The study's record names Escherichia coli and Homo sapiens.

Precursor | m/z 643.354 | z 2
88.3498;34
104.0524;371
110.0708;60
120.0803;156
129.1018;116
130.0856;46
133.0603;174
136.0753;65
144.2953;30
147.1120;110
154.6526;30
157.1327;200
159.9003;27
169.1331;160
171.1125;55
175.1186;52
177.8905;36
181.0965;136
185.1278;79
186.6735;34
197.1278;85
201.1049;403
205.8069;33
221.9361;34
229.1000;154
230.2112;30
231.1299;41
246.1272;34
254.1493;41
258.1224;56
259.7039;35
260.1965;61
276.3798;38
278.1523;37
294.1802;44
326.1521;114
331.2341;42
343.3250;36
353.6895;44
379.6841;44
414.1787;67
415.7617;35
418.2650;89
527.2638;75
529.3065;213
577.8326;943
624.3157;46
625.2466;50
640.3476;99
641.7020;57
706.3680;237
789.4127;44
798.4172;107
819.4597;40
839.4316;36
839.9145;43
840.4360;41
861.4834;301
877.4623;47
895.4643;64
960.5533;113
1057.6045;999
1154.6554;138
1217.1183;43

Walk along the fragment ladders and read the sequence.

With m/z 643.354 and charge 2+, the precursor has a neutral mass of 1284.693 Da.

Series: y; read from: C-terminus; start: water plus a proton (19.018):
y1 147.1120: +128.0942 = K
y2 260.1965: +113.0845 = L/I
y3 331.2341: +71.0376 = A
y4 418.2650: +87.0309 = S
y? 861.4834: +443.2184 = a gap of unknown composition
y? 960.5533: +99.0699 = V
y? 1057.6045: +97.0512 = P
y? 1154.6554: +97.0509 = P
Spacing between the final y ion and MH+: 131.05 = M

b series, read from the N-terminus, beginning at a proton (1.007):
b2 229.1000: +228.0927 = tentatively D + L/I, or E + V, or M + P, or N + N, order unknown
b3 326.1521: +97.0521 = P

These steps get as far as MPPV<443.2184>SALK, leaving the gaps open. L is written for L/I.

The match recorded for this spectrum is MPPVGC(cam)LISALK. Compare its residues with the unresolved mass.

443.2184 Da is GC(cam)LI, whose residues add up to 443.220.
Its calculated mass is 1284.693 Da, and the precursor gives 1284.693.

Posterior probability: 99%
Assigned peaks:
147.11 → y1+
260.20 → y2+
331.23 → y3+
418.27 → y4+
861.48 → y8+
960.55 → y9+
1057.60 → y10+
529.31 → y10++
1154.66 → y11+
577.83 → y11++
229.10 → b2+
326.15 → b3+
129.10 → y1-H2O+
130.09 → y1-NH3+
201.10 → a2+
157.13 → internal-AL-CO
169.13 → internal-PV-CO
185.13 → internal-AL
197.13 → internal-PV
254.15 → internal-PVG
294.18 → internal-PPV
414.18 → internal-PVGC(cam)
527.26 → internal-PVGC(cam)L
624.32 → internal-PPVGC(cam)L
640.35 → internal-PVGC(cam)LI
104.05 → imm M